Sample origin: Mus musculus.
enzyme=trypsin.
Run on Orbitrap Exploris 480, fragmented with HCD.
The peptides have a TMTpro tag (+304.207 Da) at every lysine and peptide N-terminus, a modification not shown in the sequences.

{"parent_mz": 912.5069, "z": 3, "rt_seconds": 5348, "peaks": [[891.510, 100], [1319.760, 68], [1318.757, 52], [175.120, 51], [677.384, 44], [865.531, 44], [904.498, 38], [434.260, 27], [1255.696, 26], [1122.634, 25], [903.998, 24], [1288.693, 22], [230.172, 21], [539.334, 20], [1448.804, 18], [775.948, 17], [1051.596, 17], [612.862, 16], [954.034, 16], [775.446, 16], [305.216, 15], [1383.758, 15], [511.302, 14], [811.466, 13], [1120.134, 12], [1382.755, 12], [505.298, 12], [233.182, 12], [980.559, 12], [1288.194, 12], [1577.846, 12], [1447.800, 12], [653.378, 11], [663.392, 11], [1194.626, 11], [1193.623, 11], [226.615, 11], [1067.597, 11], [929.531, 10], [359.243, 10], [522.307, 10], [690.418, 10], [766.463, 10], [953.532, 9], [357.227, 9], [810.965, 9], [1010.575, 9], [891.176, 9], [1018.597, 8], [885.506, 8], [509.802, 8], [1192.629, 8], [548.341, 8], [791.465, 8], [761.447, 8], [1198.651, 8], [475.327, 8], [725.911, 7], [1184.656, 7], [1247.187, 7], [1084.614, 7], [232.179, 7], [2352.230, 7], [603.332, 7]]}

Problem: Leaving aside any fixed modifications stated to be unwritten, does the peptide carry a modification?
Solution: Yes, the peptide is modified: oxidation on M17.

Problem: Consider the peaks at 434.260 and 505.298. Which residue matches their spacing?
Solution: With a residue mass of 71.037, alanine (A) matches the gap of 71.038.

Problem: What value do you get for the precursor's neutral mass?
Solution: 2734.499 Da, obtained as 3 × (m/z − 1.00728).

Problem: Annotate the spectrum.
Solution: y1 at 175.12, y3 at 359.24, y5 at 603.33, y8 at 929.53, y13 at 1382.76, b1 at 434.26, b2 at 505.30, b5 2+ at 548.34, b6 2+ at 612.86, b7 2+ at 677.38, b8 2+ at 725.91, b9 2+ at 775.45, b10 2+ at 810.97, b12 2+ at 904.00, b13 2+ at 953.53, y6-CH4SO at 653.38, y7-CH4SO at 766.46, y8-CH4SO at 865.53, y9-CH4SO at 980.56, y10-CH4SO at 1051.60, y11-CH4SO at 1122.63, y13-CH4SO at 1318.76, y14-CH4SO at 1447.80, b5-H2O 2+ at 539.33, parent-CH4SO 3+ at 891.18, tag ion at 305.22, b9 2+ M+1 at 775.95, b10 2+ M+1 at 811.47, b12 2+ M+1 at 904.50, b13 2+ M+1 at 954.03, y13-CH4SO M+1 at 1319.76, y13 M+1 at 1383.76, y14-CH4SO M+1 at 1448.80

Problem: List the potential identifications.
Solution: EAGTKEEPVAADVINPM[Oxidation]ALR - confident

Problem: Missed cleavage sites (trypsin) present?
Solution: Number missed: 1, directly after K5.